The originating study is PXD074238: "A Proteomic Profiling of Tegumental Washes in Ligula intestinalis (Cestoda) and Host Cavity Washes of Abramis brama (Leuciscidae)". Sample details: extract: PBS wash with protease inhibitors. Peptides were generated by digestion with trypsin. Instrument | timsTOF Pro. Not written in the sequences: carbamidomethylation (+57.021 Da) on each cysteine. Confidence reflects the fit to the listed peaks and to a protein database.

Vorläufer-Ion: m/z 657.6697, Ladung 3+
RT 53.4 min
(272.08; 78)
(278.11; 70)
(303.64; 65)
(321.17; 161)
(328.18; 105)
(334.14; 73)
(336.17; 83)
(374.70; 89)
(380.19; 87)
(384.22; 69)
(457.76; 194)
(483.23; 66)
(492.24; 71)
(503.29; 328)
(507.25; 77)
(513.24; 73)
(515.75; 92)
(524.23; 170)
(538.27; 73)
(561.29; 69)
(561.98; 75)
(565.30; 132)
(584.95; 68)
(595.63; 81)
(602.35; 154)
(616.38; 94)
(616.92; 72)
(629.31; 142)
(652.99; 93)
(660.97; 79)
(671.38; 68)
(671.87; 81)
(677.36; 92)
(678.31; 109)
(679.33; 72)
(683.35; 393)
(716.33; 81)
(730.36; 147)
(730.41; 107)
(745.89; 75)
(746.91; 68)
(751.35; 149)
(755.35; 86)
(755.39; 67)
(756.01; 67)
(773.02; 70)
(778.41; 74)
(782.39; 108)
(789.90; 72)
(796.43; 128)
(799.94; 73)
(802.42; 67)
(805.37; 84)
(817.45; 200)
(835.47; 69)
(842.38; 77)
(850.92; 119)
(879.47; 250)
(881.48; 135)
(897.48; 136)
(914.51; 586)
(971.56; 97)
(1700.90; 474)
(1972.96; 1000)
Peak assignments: 380.19 [b3], 457.76 [y9++], 503.29 [y5], 616.38 [y6], 678.31 [b12++], 683.35 [b6], 730.41 [y7], 796.43 [b7], 805.37 [b15-NH3++], 817.45 [y8], 879.47 [b8-H2O], 897.48 [b8], 914.51 [y9]
What it could be:
1) EHLGFVLTCPSNLGTGLR 99%
Formula: C86H139N25O26S | Error: -8.7 ppm | Backbone bonds with an ion: 9 of 17 | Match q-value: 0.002 | Measured neutral mass: 1969.987 Da | Termini: one end was not made by the enzyme | Residues whose order the peaks leave open: E1-L3, G4-V6, G14-R18